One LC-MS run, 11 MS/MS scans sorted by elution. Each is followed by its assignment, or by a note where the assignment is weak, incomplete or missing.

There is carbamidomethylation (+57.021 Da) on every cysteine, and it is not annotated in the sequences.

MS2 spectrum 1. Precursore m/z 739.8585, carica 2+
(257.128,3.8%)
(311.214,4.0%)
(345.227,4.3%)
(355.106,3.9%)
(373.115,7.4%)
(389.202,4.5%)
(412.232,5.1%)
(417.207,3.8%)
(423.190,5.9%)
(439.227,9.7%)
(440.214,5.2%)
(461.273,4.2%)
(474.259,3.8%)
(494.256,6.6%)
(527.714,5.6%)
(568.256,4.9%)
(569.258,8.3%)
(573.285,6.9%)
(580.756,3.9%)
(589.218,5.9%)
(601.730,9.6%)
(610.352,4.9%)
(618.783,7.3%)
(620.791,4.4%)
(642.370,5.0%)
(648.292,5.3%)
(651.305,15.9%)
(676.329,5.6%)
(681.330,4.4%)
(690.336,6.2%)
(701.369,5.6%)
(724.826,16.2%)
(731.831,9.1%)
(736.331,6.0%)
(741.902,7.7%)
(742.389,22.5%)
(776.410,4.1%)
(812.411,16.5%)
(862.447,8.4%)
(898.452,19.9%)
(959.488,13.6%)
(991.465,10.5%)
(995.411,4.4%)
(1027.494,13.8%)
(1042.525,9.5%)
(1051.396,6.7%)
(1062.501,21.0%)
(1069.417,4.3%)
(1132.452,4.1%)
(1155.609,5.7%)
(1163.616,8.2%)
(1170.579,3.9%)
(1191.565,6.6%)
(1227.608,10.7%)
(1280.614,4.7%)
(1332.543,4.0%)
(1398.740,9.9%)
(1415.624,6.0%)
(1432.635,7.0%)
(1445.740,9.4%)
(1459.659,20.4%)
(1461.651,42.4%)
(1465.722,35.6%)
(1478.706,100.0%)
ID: TPAFAESVTEGDVR [very likely]
Modifications: none
Bond coverage: 4 of 13
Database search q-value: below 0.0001
From protein: Dihydrolipoyllysine-residue succinyltransferase component of 2-oxoglutarate dehydrogenase complex, mitochondrial (DLST, P36957)
Taxon: Homo sapiens
Identified fragments: y6 676.329, y9 991.465, y10 1062.501, y12 1280.614, b4 417.207, y11-H2O 1191.565, prec 1478.706

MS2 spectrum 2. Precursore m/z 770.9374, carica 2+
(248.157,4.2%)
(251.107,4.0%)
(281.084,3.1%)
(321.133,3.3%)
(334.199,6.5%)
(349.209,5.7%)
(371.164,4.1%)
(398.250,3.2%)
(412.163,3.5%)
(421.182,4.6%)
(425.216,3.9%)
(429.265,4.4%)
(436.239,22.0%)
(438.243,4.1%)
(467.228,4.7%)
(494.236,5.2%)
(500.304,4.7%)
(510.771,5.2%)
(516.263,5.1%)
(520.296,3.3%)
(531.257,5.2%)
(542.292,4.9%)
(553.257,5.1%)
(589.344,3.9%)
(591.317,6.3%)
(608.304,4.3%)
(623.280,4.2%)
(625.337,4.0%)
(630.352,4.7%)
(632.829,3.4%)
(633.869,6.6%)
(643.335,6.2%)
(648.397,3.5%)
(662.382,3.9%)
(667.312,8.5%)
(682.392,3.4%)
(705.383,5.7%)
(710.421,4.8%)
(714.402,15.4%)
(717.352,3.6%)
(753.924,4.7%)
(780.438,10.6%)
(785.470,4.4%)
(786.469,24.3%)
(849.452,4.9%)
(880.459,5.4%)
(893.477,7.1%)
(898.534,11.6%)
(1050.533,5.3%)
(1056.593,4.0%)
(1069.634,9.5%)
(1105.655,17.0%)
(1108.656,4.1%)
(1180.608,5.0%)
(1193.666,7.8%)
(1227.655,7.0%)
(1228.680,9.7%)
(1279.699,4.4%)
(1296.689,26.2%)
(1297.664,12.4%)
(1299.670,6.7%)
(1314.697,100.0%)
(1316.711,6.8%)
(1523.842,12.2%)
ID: LLSGGNTLHLVSTTK [near certain]
Modifications: none
Bond coverage: 9 of 14
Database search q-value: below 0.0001
From protein: Apolipoprotein B-100 (APOB, P04114)
Taxon: Homo sapiens
Identified fragments: y2 248.157, y3 349.209, y4 436.239, y6 648.397, y8 898.534, y9++ 500.304, y12 1227.655, y13 1314.697, y14++ 714.402, b6 542.292, b7 643.335, b9 893.477, b11 1105.655, y13-H2O 1296.689, y13-NH3 1297.664, y14-H2O++ 705.383, b7-H2O 625.337, b9-H2O++ 438.243

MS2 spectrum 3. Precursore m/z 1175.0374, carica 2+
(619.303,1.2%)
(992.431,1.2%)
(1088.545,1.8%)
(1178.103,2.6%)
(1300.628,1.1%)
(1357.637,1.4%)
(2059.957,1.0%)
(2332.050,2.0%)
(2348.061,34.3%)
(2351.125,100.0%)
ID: AFAGTGTEEGAGPDPQMLSEEVR [toss-up]
Identified fragments: y5 619.303, y9 1088.545, y11 1300.628, y12 1357.637, y20 2059.957, b11 992.431

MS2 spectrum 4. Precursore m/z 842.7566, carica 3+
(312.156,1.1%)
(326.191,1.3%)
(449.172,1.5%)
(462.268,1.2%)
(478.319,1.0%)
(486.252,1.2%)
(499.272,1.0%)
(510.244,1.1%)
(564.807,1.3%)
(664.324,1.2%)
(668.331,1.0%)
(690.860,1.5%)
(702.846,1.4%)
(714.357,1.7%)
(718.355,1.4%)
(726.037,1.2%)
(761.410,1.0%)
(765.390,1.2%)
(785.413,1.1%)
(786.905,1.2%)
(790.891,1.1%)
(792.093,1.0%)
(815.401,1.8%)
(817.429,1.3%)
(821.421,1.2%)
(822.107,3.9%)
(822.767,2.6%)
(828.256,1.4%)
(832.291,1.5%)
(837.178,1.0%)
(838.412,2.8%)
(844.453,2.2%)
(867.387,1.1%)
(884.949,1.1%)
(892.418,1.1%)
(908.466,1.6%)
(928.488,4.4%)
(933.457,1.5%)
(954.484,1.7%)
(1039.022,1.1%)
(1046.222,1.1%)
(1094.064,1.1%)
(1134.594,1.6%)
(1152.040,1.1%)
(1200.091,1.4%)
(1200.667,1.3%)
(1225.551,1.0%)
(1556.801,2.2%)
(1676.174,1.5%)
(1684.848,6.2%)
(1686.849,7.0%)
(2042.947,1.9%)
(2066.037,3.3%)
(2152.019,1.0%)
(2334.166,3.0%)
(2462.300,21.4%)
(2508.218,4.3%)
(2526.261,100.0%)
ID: KM[+15.9949]LEEIM[+15.9949]KYEASILTHDSSIR [very likely]
Modifications: oxidation on M2 and oxidation on M7
Bond coverage: 7 of 20
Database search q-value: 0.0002
From protein: Fibrinogen gamma chain (FGG, P02679)
Taxon: Homo sapiens
Identified fragments: y4 462.268, y6 714.357, y7 815.401, y8 928.488, y10++ 564.807, b10++ 664.324, b18 2152.019, b9-CH4SO 1134.594, b13-H2O++ 790.891, b20-H2O 2334.166, prec 2526.261

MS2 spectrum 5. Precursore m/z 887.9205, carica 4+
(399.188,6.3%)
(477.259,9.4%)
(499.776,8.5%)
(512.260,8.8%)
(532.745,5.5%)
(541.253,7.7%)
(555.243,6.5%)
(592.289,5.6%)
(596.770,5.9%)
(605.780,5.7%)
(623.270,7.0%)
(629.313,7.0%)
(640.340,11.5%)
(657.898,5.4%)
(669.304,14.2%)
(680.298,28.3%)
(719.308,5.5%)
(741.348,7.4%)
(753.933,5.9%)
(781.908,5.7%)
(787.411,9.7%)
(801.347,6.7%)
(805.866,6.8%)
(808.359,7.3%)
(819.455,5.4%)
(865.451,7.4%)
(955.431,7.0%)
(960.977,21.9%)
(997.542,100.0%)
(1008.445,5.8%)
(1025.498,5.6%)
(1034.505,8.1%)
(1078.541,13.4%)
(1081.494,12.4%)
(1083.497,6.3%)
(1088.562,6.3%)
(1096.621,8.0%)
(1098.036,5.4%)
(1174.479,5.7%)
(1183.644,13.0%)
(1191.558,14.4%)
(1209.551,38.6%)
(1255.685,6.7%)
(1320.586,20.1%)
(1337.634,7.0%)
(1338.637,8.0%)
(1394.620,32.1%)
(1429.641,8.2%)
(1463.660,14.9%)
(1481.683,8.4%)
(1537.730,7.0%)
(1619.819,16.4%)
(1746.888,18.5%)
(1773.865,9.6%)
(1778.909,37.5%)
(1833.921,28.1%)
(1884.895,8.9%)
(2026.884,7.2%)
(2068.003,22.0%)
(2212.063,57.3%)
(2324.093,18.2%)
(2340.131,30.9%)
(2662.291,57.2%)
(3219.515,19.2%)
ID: DLTSLGHNENQQGSFSSQGGSSFSVPIFYSSKR [very likely]
Modifications: none
Bond coverage: 14 of 32
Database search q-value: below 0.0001
From protein: Complement component C6 (C6, P13671)
Taxon: Homo sapiens
Identified fragments: y5 640.340, y6 787.411, y8 997.542, y9 1096.621, y10 1183.644, y16 1746.888, y17 1833.921, y18++ 960.977, y19 2068.003, y19++ 1034.505, y21 2212.063, y22 2340.131, y30 3219.515, b10 1081.494, b10++ 541.253, b11 1209.551, b12 1337.634, b12++ 669.304, b13 1394.620, b14 1481.683, b14++ 741.348, y19-H2O++ 1025.498, y21-NH3++ 1098.036, b4-H2O 399.188, b10-NH3++ 532.745, b11-H2O 1191.558, b11-NH3++ 596.770, b12-NH3 1320.586, b14-H2O 1463.660, b15-H2O++ 805.866, b20-H2O 2026.884, b12 13C 1338.637

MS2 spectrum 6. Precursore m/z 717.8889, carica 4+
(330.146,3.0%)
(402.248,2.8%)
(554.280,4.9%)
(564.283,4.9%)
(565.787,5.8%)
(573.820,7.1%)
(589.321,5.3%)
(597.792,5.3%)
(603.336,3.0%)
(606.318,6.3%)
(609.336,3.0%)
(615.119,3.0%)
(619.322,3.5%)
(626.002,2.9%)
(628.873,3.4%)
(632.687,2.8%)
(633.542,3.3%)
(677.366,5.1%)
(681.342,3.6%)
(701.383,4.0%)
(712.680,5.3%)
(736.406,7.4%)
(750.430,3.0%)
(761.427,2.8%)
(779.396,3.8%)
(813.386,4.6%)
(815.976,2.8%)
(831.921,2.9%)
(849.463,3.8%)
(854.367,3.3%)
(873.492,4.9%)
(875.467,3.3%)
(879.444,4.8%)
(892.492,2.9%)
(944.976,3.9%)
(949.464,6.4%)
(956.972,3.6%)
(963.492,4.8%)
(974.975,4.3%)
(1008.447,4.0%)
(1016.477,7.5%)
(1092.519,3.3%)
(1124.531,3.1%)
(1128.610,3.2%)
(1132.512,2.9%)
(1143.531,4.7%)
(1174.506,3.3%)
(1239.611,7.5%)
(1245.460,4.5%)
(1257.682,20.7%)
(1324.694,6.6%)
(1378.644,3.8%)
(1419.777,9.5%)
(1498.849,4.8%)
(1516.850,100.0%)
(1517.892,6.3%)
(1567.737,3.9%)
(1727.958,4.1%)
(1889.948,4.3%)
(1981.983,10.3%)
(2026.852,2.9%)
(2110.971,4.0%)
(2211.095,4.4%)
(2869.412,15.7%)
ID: VFKDVFLEM[+15.9949]NIPYSVVRGEQIQLK [toss-up]
Identified fragments: y11++ 628.873, y13 1516.850, b6 736.406, b10 1239.611, y13-H2O 1498.849, b9-H2O++ 554.280

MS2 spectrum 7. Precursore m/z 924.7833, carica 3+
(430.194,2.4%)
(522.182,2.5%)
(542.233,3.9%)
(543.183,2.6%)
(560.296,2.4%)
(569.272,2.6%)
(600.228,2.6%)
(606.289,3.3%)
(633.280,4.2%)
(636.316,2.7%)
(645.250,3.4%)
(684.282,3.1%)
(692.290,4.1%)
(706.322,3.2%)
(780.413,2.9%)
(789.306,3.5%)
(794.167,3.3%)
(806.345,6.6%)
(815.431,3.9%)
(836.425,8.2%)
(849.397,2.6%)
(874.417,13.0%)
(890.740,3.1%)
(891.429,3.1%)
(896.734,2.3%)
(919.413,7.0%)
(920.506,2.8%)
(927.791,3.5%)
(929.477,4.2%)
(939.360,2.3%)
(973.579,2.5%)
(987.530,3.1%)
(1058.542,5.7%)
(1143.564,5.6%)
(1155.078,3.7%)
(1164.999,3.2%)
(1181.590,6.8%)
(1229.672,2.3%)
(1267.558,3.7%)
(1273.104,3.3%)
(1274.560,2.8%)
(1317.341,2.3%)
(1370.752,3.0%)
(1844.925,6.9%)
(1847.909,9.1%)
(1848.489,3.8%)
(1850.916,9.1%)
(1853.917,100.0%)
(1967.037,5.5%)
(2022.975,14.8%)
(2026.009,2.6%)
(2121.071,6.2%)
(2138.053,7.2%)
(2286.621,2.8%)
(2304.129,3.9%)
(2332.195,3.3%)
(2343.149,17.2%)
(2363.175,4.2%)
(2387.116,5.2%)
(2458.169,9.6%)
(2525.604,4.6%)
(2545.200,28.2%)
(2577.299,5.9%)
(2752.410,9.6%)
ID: NISDGFDGIPDNVDAALALPAHSYSGR [very likely]
Modifications: none
Bond coverage: 9 of 26
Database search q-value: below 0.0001
From protein: Vitronectin (VTN, P04004)
Taxon: Homo sapiens
Identified fragments: y5 569.272, y6 706.322, y8 874.417, y10 1058.542, y18 1853.917, y22++ 1143.564, y23 2343.149, y24 2458.169, y25 2545.200, y25++ 1273.104, b4 430.194, b9 919.413, b8-NH3 789.306

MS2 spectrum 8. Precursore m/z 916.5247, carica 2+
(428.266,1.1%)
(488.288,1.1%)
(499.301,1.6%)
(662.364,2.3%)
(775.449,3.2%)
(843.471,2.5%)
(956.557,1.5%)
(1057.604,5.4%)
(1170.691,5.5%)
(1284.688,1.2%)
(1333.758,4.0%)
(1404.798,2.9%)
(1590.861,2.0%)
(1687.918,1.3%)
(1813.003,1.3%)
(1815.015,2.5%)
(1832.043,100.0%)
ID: KLWAYLTINQLLAER [near certain]
Modifications: none
Bond coverage: 8 of 14
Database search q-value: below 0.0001
From protein: Inter-alpha-trypsin inhibitor heavy chain H2 (ITIH2, P19823)
Taxon: Homo sapiens
Identified fragments: y4 488.288, y7 843.471, y8 956.557, y9 1057.604, y10 1170.691, y11 1333.758, y12 1404.798, y13 1590.861, b3 428.266, b4 499.301, b5 662.364, b6 775.449, prec 1832.043

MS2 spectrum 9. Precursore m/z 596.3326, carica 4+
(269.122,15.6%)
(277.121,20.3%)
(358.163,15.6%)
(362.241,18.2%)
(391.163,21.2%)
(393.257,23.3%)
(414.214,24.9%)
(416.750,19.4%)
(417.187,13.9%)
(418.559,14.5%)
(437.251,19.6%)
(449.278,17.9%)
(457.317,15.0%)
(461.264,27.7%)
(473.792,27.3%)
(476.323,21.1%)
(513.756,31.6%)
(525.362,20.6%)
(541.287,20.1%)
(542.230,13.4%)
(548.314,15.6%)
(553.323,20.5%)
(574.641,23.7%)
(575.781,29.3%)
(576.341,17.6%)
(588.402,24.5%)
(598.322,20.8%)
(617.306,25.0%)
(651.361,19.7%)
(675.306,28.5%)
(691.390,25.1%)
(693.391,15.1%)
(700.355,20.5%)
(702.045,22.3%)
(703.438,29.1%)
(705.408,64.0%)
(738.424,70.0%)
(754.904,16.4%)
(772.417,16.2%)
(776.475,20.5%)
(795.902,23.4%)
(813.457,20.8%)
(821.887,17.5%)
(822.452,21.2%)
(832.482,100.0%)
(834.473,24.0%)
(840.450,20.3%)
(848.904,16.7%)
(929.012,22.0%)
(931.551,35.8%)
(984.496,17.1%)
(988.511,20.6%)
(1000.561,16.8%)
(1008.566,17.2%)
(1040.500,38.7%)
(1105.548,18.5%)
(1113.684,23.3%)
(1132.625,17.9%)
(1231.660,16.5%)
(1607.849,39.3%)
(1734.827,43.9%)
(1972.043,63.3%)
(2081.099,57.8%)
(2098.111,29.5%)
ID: GLLQNVHLVFENSVEDILSKK [very likely]
Modifications: none
Bond coverage: 6 of 20
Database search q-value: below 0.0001
From protein: Thrombospondin-2 (THBS2, P35442)
Taxon: Homo sapiens
Identified fragments: y3 362.241, y6 703.438, y7 832.482, y8 931.551, y10 1132.625, y16++ 929.012, b15++ 840.450, y4-H2O 457.317, y18-H2O 2081.099, int EDI 358.163, int FEN 391.163

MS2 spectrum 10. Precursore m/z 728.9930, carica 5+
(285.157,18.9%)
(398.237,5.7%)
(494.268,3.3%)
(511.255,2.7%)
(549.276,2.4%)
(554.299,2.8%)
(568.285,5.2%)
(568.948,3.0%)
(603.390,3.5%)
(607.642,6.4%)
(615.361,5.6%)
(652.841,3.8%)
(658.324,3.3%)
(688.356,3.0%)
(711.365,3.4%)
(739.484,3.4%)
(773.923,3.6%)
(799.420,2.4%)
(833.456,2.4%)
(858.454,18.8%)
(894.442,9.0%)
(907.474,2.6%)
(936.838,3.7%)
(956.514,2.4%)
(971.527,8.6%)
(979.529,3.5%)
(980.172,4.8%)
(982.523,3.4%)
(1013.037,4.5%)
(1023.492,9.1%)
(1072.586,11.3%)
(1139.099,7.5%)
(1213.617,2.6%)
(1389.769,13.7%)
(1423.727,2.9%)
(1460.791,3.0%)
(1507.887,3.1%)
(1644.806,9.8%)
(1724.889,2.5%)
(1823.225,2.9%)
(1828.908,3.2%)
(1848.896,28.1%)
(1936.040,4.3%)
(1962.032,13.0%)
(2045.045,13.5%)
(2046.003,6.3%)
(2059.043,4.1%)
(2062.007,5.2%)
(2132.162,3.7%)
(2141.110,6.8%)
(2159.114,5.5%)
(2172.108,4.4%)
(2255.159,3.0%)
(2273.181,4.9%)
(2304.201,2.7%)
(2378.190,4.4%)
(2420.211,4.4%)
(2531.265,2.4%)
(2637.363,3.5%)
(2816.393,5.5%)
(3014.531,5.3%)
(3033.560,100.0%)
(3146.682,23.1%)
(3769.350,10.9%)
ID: GVQIPLPEGINFVHEVVTNHAGFLTIGADLHFAK [very likely]
Modifications: none
Bond coverage: 14 of 33
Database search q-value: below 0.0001
From protein: Phospholipid transfer protein (PLTP, P55058)
Taxon: Homo sapiens
Identified fragments: y5 615.361, y8 858.454, y9 971.527, y10 1072.586, y13 1389.769, y14 1460.791, y15++ 799.420, y18++ 956.514, y21++ 1139.099, y24 2637.363, y28 3033.560, y29 3146.682, b3 285.157, b4 398.237, int PEGIN 511.255, int PEGINF 658.324

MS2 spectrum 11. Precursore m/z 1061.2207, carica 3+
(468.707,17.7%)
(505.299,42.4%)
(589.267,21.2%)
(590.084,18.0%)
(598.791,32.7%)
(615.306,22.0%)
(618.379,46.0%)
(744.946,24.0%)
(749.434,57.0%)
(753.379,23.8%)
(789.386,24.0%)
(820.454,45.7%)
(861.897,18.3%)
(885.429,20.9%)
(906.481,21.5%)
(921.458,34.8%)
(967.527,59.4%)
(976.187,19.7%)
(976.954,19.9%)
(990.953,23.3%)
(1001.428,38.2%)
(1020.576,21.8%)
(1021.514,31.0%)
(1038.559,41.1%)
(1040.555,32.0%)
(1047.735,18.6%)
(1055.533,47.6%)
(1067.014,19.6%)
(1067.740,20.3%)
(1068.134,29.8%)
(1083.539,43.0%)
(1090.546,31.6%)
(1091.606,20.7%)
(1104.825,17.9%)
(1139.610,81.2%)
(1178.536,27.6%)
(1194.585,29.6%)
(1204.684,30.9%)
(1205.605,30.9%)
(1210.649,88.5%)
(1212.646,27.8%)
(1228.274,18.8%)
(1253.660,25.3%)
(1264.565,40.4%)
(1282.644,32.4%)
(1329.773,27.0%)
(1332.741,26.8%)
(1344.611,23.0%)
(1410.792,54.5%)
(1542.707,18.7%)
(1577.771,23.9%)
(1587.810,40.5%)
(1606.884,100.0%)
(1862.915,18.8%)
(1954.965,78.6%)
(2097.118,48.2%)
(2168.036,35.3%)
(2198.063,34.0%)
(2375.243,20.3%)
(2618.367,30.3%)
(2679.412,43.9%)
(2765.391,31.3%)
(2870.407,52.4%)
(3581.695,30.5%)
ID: QLAHQSNSTNIFFSPVSIATAFAMLSLGTK [very likely]
Modifications: none
Bond coverage: 11 of 29
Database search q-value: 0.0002
From protein: Alpha-1-antitrypsin (SERPINA1, P01009)
Taxon: Homo sapiens
Identified fragments: y5 505.299, y6 618.379, y7 749.434, y8 820.454, y9 967.527, y10 1038.559, y11 1139.610, y12 1210.649, y14 1410.792, y16 1606.884, b11 1194.585, b24++ 1282.644, b17-NH3++ 921.458, b18-NH3 1954.965, b21-NH3 2198.063, prec-NH3+++ 1055.533

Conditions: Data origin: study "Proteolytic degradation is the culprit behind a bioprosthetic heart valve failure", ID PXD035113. Sample source (organism): Homo sapiens. Digested with trypsin. Instrument used: maXis.